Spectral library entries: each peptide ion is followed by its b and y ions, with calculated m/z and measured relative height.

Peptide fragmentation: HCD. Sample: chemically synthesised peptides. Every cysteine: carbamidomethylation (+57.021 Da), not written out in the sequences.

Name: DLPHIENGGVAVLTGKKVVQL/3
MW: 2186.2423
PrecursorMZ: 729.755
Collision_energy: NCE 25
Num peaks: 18
132.102 33 y1
229.118 100 b2
260.160 48 y2
463.230 39 b4
493.324 34 y9^2+
516.759 58 b10^2+
552.278 75 b11^2+
601.812 55 b12^2+
771.509 57 y7
806.475 100 y16^2+
863.017 97 y17^2+
872.556 100 y8
931.547 39 y18^2+
964.552 74 b19^2+
980.073 48 y19^2+
985.640 46 y9
1103.548 74 b11
1202.616 36 b12

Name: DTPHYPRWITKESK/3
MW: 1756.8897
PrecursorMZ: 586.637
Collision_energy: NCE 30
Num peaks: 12
147.113 39 y1
217.082 22 b2
234.145 33 y2
363.187 7 y3
451.194 5 b4
572.827 29 y9^2+
592.330 6 y5
654.359 58 y10^2+
698.362 7 b11^2+
722.888 40 y11^2+
771.415 100 y12^2+
1144.647 6 y9

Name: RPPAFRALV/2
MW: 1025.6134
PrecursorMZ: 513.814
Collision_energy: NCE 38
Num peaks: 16
118.086 7 y1
231.170 8 y2
254.161 4 b2
285.163 2 b5^2+
363.214 29 b6^2+
387.237 15 y7^2+
398.732 11 b7^2+
422.251 18 b4
435.763 22 y8^2+
455.275 14 b8^2+
458.309 3 y4
569.319 20 b5
605.377 6 y5
676.414 12 y6
773.467 66 y7
870.520 100 y8

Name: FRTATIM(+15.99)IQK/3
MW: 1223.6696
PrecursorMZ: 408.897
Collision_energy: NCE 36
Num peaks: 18
147.113 28 y1
152.592 1 b2^2+
203.116 3 b3^2+
238.634 1 b4^2+
275.171 39 y2
289.158 4 b5^2+
304.177 34 b2
324.691 1 y5^2+
345.700 1 b6^2+
388.255 33 y3
405.224 33 b3
461.257 4 y8^2+
476.262 54 b4
535.291 44 y4
577.309 100 b5
648.375 7 y5
690.393 30 b6
837.429 5 b7

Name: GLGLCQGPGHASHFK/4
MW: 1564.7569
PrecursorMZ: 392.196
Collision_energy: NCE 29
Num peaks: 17
147.113 100 y1
171.113 60 b2
228.134 28 b3
294.152 8 y8^3+
294.181 35 y2
363.688 22 y6^2+
431.240 7 y3
440.725 34 y8^2+
469.236 51 y9^2+
501.249 7 b5
518.272 10 y4
524.753 41 b11^2+
589.309 36 y5
613.280 22 y11^2+
783.382 10 b8
783.390 10 y7
937.464 20 y9

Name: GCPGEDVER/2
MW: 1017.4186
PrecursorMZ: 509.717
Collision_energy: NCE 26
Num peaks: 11
175.119 2 y1
218.059 24 b2
304.162 1 y2
372.134 1 b4
401.190 100 y7^2+
403.230 2 y3
481.206 1 y8^2+
518.257 3 y4
647.299 2 y5
704.321 7 y6
801.374 82 y7

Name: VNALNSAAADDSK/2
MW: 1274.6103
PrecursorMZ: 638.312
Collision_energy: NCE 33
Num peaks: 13
147.113 21 y1
214.119 89 b2
234.145 24 y2
285.156 100 b3
349.172 15 y3
464.199 17 y4
535.236 21 y5
606.273 40 y6
677.310 40 y7
764.342 52 y8
878.385 100 y9
991.469 42 y10
1062.506 41 y11

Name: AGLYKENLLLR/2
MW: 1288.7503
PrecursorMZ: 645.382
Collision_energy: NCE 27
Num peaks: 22
129.066 1 b2
175.119 23 y1
242.150 47 b3
288.203 12 y2
401.287 11 y3
405.213 15 b4
443.279 24 y7^2+
514.371 8 y4
524.811 69 y8^2+
533.308 5 b5
581.353 32 y9^2+
609.864 36 y10^2+
628.414 33 y5
662.351 13 b6
757.457 100 y6
776.394 3 b7
885.552 87 y7
889.478 8 b8
1002.562 8 b9
1048.615 41 y8
1115.646 7 b10
1161.699 1 y9

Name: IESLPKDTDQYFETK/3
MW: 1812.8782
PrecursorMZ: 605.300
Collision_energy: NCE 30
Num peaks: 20
147.113 7 y1
243.134 34 b2
248.160 19 y2
330.166 10 b3
377.203 6 y3
524.271 10 y4
637.799 7 y10^2+
686.325 100 y11^2+
687.335 36 y5
742.867 7 y12^2+
786.383 35 y13^2+
815.393 10 y6
850.904 20 y14^2+
930.420 4 y7
999.499 1 b9
1031.468 6 y8
1127.558 1 b10
1146.495 16 y9
1274.590 3 y10
1371.643 11 y11

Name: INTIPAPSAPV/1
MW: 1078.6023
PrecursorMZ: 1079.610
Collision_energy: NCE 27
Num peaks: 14
215.139 13 y2
228.134 3 b2
286.176 3 y3
329.182 19 b3
442.266 6 b4
470.261 59 y5
539.319 1 b5
541.298 2 y6
610.356 4 b6
638.351 100 y7
751.435 4 y8
794.441 1 b8
852.483 1 y9
865.478 9 b9

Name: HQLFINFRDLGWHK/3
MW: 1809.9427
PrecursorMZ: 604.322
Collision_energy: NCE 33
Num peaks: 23
147.113 77 y1
266.125 100 b2
284.172 52 y2
377.206 9 b6^2+
379.209 17 b3
526.277 21 b4
527.273 15 y4
586.304 22 b9^2+
586.802 11 y9^2+
639.361 8 b5
640.357 25 y5
643.344 17 y10^2+
671.357 36 b11^2+
716.878 37 y11^2+
753.404 10 b6
755.383 12 y6
764.396 57 b12^2+
773.420 81 y12^2+
832.926 19 b13^2+
837.449 68 y13^2+
1172.596 10 y9
1432.748 10 y11
1527.786 8 b12

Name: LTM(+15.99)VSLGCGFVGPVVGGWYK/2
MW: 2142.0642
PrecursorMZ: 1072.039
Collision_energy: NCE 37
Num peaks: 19
147.113 21 y1
215.139 12 b2
310.176 49 y2
362.174 37 b3
461.243 14 b4
496.255 20 y3
548.275 10 b5
553.277 29 y4
610.298 91 y5
709.367 65 y6
905.488 48 y8
962.509 100 y9
1061.578 28 y10
1208.646 9 y11
1265.668 17 y12
1425.698 9 y13
1482.720 23 y14
1595.804 6 y15
1682.836 7 y16

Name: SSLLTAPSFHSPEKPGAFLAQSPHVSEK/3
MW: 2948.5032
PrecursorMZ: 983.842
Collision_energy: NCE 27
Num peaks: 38
147.113 1 y1
175.071 1 b2
276.155 1 y2
288.155 8 b3
363.187 3 y3
401.239 4 b4
462.256 1 y4
502.287 3 b5
573.324 2 b6
599.315 1 y5
696.367 4 y6
734.383 5 y14^2+
783.400 3 y7
790.409 1 b15^2+
798.431 1 y15^2+
911.458 5 y8
911.478 5 y17^2+
954.994 2 y18^2+
982.495 5 y9
984.515 100 b19^2+
1023.524 3 y19^2+
1041.536 1 b10
1095.579 3 y10
1097.058 1 y20^2+
1128.568 2 b11
1140.574 1 y21^2+
1189.100 24 y22^2+
1224.619 6 y23^2+
1225.621 5 b12
1242.648 2 y11
1275.143 10 y24^2+
1294.169 2 b25^2+
1331.685 3 y25^2+
1354.664 1 b13
1370.706 1 y13
1467.759 4 y14
1482.759 1 b14
1821.949 1 y17